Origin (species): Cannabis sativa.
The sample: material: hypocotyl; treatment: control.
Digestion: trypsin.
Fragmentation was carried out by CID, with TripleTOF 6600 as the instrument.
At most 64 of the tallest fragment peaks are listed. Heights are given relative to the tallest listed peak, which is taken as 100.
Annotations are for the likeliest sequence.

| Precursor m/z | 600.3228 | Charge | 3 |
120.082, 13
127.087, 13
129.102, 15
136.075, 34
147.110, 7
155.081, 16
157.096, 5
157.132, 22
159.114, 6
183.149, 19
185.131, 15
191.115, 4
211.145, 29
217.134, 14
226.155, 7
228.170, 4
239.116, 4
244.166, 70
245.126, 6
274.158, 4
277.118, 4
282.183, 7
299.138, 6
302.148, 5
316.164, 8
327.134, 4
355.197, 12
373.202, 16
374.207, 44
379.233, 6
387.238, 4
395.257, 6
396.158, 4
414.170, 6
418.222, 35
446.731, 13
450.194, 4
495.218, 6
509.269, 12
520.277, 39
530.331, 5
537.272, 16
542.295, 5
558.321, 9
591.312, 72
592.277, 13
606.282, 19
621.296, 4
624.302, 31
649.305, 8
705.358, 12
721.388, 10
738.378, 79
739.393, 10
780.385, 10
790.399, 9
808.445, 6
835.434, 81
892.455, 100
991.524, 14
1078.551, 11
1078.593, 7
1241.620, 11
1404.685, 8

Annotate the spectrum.
y1 = 147.110 | y2 = 244.166 | y3 = 373.202 | y4 = 520.277 | y5 = 591.312 | y6 = 738.378 | y7 = 835.434 | y7 2+ = 418.222 | y8 = 892.455 | y8 2+ = 446.731 | y9 = 991.524 | y10 = 1078.551 | y11 = 1241.620 | y12 = 1404.685 | b2 = 185.131 | b3 = 282.183 | b5 = 558.321 | b6 = 721.388 | y1-H2O = 129.102 | y2-H2O = 226.155 | y3-H2O = 355.197 | b7-H2O = 790.399 | a2 = 157.132 | a5 = 530.331 | int(GP-CO) = 127.087 | int(GP) = 155.081 | int(VG) = 157.096 | int(PL-CO) = 183.149 | int(PL) = 211.145 | int(PF-CO) = 217.134 | int(PF) = 245.126 | int(FE) = 277.118 | int(YY-CO) = 299.138 | int(GPF) = 302.148 | int(PFA) = 316.164 | int(YY) = 327.134 | int(PLY) = 374.207 | int(PLYY) = 537.272 | int(PFAFE) = 592.277 | int(PLYYS) = 624.302 | F immonium = 120.082 | Y immonium = 136.075

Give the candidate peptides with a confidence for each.
LAPLYYSVGPFAFEPK
Conf.: 0.99